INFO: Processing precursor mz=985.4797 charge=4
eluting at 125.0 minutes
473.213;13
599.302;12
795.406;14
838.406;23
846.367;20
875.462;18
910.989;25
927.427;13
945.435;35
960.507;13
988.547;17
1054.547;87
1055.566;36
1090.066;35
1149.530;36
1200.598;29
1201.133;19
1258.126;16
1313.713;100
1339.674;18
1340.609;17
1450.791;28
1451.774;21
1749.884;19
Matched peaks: 988.547 is y10 | 1313.713 is y13 +PLD | 1450.791 is y14 +H | 875.462 is y17²⁺ +GEI | 910.989 is y18²⁺ +A | 960.507 is y19²⁺ +V | 1054.547 is y21²⁺ +GM | 1090.066 is y22²⁺ +A | 846.367 is b8 | 945.435 is b9 +V | 1149.530 is b11 +FG | 927.427 is b9-H2O
Proposed peptides:
1. QAISEGMEVFGIYDGYAGMVAGEIHPLDAASVGDIISR (0.90)
Monoisotopic mass: 3937.8866 Da
Mass error: +0.8 ppm
Bond coverage: 11 of 37
From protein: ATP-dependent 6-phosphofructokinase (pfkA, Q04L24)
Organism: Streptococcus pneumoniae

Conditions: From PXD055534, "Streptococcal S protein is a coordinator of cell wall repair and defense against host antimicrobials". Derived from Streptococcus pneumoniae D39. The study examines how the conserved streptococcal S protein (Ess) coordinates cell wall repair and modification in Streptococcus pneumoniae. Proteins interacting with the S protein were identified by GFP-Trap pull-down of a GFP-Ess fusion strain compared with a strain expressing GFP alone as a negative control, followed by LC-MS/MS. Cells grown in C+Y to OD600 0.2, detergent lysis and sonication, GFP-Trap pull-down; on-bead miST digestion (deoxycholate, chloroacetamide, Trypsin/LysC), SCX desalting; LC-MS/MS on Orbitrap Exploris 480. Conditions of this sample: strain: D39; material: cell lysate; medium: C+Y medium; time: exponential phase (OD600 0.2); extract: GFP-Trap pull-down. Proteins were cut into peptides with trypsin. Mass spectrometer used: Orbitrap Exploris 480.